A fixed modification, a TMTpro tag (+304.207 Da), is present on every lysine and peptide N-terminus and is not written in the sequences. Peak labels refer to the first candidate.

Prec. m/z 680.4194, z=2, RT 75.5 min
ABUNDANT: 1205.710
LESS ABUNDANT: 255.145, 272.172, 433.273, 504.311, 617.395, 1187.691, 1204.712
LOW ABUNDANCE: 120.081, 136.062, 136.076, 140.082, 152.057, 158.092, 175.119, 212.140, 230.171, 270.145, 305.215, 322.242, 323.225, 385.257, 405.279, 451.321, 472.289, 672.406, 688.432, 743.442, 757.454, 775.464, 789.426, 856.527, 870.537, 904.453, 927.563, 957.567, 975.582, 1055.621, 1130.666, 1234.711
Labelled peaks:
175.119	y1 +R
272.172	y2 +P
385.257	y3 +L
472.289	y4 +S
672.406	y6 +SI
743.442	y7 +A
856.527	y8 +L
927.563	y9 +A
433.273	b1 +Q
504.311	b2 +A
617.395	b3 +L
688.432	b4 +A
775.464	b5 +S
975.582	b7 +IS
158.092	y1-NH3
255.145	y2-NH3
757.454	b5-H2O
870.537	b6-H2O
957.567	b7-H2O
405.279	a1
305.215	cleaved tag
Possible sequences:
- QALASISLPR (confidence 0.99)
PTMs: only the fixed ones | Molecular formula: C54[13C]7H107N15[15N]2O17 | Calculated monoisotopic mass: 1358.8206 Da | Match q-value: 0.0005 | Protein: Myeloperoxidase (Mpo, P11247) | Residues: 666-675 | Organism: Mus musculus | Observed mass: 1358.824 Da

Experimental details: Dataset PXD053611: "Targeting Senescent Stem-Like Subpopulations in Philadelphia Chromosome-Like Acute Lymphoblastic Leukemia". The sample comes from Mus musculus. Cells were lysed, digested, desalted and labelled with TMT16, then pooled. The pool was separated by high-pH HPLC into 40 fractions concatenated to 20. Phosphopeptides were enriched with TiO2 and analysed on a Q Exactive HF. The sample: run type: fraction series; material: leukemia cells from xenograft; health: CRLF2-rearranged Ph-like B-cell acute lymphoblastic leukemia; treatment: ruxolitinib in vivo; extract: TiO2 phosphopeptide enrichment; mixed channels: ruxolitinib 0, 3, 7, 28, 56 days in two xenograft models; fraction: 9. The peptides come from proteins digested with trypsin. MS2 spectra: HCD, acquired on Q Exactive HF.